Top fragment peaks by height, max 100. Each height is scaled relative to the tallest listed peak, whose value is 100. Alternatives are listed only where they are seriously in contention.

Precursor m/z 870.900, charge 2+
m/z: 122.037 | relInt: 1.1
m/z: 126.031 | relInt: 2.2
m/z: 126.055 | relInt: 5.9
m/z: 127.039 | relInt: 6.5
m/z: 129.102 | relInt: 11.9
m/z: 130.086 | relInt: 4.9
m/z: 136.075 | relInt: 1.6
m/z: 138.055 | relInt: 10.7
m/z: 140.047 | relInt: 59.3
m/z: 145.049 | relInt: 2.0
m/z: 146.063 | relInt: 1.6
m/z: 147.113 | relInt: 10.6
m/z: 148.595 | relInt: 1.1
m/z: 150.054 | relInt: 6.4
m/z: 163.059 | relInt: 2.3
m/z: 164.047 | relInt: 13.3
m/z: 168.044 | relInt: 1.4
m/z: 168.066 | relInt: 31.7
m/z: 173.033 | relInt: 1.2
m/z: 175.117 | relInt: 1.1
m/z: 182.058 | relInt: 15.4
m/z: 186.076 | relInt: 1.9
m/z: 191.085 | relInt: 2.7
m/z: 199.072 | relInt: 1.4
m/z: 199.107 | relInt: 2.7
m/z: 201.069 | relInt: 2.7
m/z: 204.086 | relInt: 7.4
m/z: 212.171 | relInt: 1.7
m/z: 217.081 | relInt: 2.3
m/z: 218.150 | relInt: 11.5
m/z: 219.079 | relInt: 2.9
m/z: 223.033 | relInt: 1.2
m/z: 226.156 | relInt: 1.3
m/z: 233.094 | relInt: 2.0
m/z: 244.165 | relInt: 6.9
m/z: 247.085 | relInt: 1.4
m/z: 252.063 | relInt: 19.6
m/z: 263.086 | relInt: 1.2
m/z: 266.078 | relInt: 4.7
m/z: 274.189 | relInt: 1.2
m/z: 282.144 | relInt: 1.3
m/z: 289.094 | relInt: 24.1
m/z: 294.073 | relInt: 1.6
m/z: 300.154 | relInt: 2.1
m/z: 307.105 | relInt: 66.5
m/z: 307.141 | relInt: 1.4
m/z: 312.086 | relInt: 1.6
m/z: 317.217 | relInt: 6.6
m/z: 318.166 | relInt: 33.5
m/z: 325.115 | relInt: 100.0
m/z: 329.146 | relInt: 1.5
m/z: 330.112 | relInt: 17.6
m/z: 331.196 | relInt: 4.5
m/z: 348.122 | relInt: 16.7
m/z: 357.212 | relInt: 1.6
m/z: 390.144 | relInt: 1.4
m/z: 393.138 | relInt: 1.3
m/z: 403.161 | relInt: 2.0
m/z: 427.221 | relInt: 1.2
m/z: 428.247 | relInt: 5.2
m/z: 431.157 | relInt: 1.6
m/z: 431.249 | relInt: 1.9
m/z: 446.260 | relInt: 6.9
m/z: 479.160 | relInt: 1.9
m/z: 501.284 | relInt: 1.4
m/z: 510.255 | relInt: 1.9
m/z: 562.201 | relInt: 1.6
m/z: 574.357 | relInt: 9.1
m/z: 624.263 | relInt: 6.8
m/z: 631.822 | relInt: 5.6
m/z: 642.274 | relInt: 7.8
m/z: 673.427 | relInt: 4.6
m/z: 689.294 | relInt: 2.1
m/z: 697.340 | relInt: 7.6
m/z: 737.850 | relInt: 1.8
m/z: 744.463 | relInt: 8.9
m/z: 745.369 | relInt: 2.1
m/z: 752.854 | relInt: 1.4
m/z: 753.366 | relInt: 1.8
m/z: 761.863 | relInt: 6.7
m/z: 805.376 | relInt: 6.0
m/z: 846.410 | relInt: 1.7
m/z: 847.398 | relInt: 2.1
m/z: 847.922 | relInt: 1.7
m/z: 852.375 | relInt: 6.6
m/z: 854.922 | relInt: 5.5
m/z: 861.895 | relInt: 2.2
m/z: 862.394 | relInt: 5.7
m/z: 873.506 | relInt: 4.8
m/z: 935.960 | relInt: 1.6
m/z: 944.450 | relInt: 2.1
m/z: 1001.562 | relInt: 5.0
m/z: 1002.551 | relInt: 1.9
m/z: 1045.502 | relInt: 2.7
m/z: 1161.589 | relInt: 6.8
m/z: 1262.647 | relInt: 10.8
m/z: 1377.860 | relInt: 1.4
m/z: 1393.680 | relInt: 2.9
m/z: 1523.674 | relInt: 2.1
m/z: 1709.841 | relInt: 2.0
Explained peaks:
330.112,b3-H2O
348.122,b3
129.102,y1-H2O
218.150,y2
1262.647,y11
147.113,y1
574.357,y5
744.463,y7
697.340,y12^2+
446.260,y4
1161.589,y10
761.863,y13^2+
317.217,y3
805.376,y14^2+
862.394,precursor-NH3^2+
631.822,y11^2+
428.247,y4-H2O
1001.562,y9
130.086,y1-NH3
873.506,y8
673.427,y6
219.079,b2
1393.680,y12
201.069,b2-H2O
191.085,a2
861.895,precursor-H2O^2+
300.154,int EAV
1523.674,b13
479.160,b4
562.201,b5-H2O
357.212,int VKE
329.146,int QEA
390.144,int TC(cam)Q
501.284,y9^2+
752.854,y13-H2O^2+
282.144,int EAV-H2O
Best match: MSEMTC(cam)QEAVKEVAK 99%
Mods: carbamidomethylation on C6
Formula: C70H121N19O26S3
From protein: Proteasome subunit alpha type (NEMVEDRAFT_v1g235516, A7SIA2)
Protein's organism: Nematostella vectensis
Measured neutral mass: 1739.785 Da
Order not shown by the fragments: none

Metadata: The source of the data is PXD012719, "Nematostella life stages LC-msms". Sample organism: Nematostella vectensis. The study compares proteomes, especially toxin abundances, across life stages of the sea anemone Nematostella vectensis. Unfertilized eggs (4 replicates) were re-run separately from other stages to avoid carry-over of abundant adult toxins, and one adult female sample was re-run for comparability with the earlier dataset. The digest was prepared with trypsin. Instrument and fragmentation method: Q Exactive, HCD.